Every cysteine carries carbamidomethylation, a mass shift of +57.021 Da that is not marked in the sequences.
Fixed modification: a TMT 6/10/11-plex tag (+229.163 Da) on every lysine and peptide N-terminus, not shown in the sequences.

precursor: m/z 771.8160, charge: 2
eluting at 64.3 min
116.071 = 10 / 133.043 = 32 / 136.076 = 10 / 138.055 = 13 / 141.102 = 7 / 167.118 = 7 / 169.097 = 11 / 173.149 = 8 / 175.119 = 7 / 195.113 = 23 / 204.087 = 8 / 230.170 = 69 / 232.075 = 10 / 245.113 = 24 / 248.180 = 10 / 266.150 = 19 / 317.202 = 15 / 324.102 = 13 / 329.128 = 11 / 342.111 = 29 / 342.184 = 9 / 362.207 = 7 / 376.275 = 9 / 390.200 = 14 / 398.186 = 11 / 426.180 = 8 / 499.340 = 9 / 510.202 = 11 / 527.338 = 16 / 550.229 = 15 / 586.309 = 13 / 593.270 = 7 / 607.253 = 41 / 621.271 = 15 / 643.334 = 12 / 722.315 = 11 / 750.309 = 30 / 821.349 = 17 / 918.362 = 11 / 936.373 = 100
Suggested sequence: CCAEADPPACY, 99%
Modifications: only the fixed ones; Theoretical neutral mass: 1541.6152 Da; Error: +1.5 ppm; Bond coverage: 8 of 10; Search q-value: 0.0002; Protein match: Albumin (ALB, P35747); Measured neutral mass: 1541.617 Da
Peaks accounted for:
342.111: y2+
510.202: y4+
607.253: y5+
390.200: b1+
550.229: b2+
621.271: b3+
750.309: b4+
821.349: b5+
936.373: b6+
324.102: y2-H2O+
918.362: b6-H2O+
362.207: a1+
593.270: a3+
722.315: a4+
141.102: PA-CO internal
167.118: PP-CO internal
169.097: PA internal
195.113: PP internal
232.075: CA internal
266.150: PPA internal
329.128: PAC internal
426.180: PPAC internal
133.043: imm(C(cam))
136.076: imm(Y)
230.170: tag ion

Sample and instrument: Species sampled: Equus caballus. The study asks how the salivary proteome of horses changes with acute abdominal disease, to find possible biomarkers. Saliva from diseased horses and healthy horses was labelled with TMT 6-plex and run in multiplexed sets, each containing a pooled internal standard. Conditions of this sample: material: saliva; mixed conditions: acute abdominal disease and healthy horses with pooled internal standard. Protease: trypsin. Instrument for these spectra: Q Exactive Plus.